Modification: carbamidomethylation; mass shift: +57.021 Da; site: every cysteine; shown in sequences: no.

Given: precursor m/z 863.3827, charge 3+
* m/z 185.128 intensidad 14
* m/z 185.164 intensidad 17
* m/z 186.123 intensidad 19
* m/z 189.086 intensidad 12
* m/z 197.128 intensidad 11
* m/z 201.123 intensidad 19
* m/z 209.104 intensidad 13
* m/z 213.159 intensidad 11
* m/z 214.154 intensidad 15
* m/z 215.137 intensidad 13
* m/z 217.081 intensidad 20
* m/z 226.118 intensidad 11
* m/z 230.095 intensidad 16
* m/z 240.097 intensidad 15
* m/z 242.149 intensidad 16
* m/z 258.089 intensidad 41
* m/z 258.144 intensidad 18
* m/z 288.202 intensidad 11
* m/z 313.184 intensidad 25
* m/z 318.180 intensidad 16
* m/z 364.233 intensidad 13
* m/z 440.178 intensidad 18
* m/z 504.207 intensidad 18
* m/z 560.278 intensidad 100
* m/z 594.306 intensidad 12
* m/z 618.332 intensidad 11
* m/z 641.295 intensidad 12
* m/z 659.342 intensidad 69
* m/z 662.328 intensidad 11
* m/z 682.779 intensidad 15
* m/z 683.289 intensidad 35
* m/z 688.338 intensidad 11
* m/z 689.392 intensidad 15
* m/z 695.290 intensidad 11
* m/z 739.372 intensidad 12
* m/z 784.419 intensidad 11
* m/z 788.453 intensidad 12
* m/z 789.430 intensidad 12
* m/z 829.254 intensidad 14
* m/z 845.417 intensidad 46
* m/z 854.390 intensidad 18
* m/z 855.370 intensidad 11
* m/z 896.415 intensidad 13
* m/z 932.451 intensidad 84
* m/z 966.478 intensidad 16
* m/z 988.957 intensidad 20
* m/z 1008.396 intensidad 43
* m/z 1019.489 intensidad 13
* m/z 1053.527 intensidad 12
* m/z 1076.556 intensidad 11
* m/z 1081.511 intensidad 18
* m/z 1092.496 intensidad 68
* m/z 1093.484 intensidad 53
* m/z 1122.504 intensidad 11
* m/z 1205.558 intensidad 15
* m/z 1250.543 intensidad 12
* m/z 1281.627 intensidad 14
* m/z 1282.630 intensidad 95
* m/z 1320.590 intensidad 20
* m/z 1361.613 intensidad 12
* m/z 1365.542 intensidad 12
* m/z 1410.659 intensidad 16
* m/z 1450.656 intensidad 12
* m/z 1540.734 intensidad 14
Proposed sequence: QQNTCHQQLEDLCSWVGQAER isolated at M+1
Assignment confidence: good
Lower-ranked matches: none
Molecular formula: C105H163N35O38S2; Source protein: Microtubule-actin cross-linking factor 1, isoforms 1/2/3/4/5 (MACF1, Q9UPN3); Protein positions: 3615-3635; Organism: Homo sapiens; Measured neutral mass: 2587.126 Da (M+1 peak)
Peaks accounted for: 560.278 = y5, 659.342 = y6, 845.417 = y7, 932.451 = y8, 1092.496 = y9, 1205.558 = y10, 1320.590 = y11, 240.097 = b2-NH3, 440.178 = b7-H2O++, 1008.396 = b8-NH3, 504.207 = b8-H2O++, 1365.542 = b11-NH3, 682.779 = b11-H2O++, 683.289 = b11-NH3++, 214.154 = int(QL-CO), 242.149 = int(QL)

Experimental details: The sample analysed here came from Homo sapiens. Sample details: clinical group: rheumatoid arthritis; material: CD4+ T cells; treatment: tocilizumab; time: 4 months; method: LC-MS/MS Q Exactive. Proteins were cut into peptides with trypsin. Peptide fragmentation: HCD.